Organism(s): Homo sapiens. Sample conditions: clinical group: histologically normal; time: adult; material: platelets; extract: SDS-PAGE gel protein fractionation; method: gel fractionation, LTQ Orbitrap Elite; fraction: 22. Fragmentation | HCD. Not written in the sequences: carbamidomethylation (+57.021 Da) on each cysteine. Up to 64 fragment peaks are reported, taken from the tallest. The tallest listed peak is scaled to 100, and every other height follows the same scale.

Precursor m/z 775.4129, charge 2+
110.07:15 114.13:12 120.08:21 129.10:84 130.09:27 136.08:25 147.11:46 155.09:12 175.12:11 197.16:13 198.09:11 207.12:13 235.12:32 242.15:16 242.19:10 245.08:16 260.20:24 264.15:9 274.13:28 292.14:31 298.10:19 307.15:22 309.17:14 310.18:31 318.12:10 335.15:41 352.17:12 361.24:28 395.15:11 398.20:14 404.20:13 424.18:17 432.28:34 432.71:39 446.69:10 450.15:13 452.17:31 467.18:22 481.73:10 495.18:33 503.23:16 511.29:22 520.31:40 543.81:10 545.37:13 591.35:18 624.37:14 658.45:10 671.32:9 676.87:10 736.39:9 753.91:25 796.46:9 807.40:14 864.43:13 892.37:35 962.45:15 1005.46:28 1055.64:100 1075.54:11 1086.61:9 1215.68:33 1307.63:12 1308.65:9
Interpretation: (carb)-GPHCPTAQLIATLK
Probability correct: 99%
Mods: carbamylation on the N-terminus
Molecular formula: C67H112N20O20S
Theoretical neutral mass: 1548.8082 Da
Mass error: +1.9 ppm
Matched intensity: 52%
Order not fixed by the main ion series: G1-P2, P5-Q8
Peak annotations:
| m/z | ion |
|---|---|
| 147.11 | y1 +K |
| 260.20 | y2 +L |
| 361.24 | y3 +T |
| 432.28 | y4 +A |
| 545.37 | y5 +I |
| 658.45 | y6 +L |
| 1055.64 | y10 |
| 1215.68 | y11 +C |
| 676.87 | y12++ +H |
| 198.09 | b2 +(carb)-GP |
| 335.15 | b3 +H |
| 495.18 | b4 +C |
| 892.37 | b8 |
| 446.69 | b8++ |
| 1005.46 | b9 +L |
| 503.23 | b9++ |
| 129.10 | y1-H2O |
| 130.09 | y1-NH3 |
| 242.19 | y2-H2O |
| 307.15 | a3 |
| 467.18 | a4 |
| 395.15 | internal-PHC |
| 398.20 | internal-PTAQ |
| 511.29 | internal-PTAQL |
| 624.37 | internal-PTAQLI |
| 110.07 | H immonium |